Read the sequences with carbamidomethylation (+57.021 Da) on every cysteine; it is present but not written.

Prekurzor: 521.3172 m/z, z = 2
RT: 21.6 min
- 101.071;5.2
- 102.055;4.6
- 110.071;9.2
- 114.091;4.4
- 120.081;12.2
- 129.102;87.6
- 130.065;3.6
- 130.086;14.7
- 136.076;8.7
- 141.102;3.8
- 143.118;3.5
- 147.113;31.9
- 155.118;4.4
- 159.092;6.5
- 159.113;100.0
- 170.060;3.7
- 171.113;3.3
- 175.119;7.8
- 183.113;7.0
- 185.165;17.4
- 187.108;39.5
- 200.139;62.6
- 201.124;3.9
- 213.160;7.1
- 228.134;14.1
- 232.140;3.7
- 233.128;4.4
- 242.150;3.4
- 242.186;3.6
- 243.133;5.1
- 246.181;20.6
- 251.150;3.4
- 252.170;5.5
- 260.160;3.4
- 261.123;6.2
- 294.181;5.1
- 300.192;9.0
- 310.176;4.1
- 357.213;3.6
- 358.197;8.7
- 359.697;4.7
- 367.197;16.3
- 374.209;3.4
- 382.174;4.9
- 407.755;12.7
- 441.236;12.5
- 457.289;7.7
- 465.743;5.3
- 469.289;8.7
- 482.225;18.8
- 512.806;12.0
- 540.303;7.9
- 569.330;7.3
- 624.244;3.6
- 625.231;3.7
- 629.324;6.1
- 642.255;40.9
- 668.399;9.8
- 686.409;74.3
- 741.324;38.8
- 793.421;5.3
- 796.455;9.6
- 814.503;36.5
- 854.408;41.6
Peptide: NIKPTLEVK (confidence 95%)
Modified residues: none; Explained intensity: 45%; Bond coverage: 4 of 8; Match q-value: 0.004; Termini: one end was not made by the enzyme
Labelled peaks: 102.055 Imm-E, 129.102 y1-H2O, 130.086 y1-NH3, 147.113 y1, 200.139 a2, 228.134 b2, 246.181 y2, 357.213 y3-H2O, 358.197 y3-NH3, 407.755 y7²⁺, 441.236 int PTLE, 512.806 p-NH3²⁺, 540.303 int PTLEV, 668.399 y6-H2O, 686.409 y6, 796.455 b7, 814.503 y7

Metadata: The proteins were cleaved with trypsin. Instrument: Orbitrap Exploris 480; fragmentation: HCD.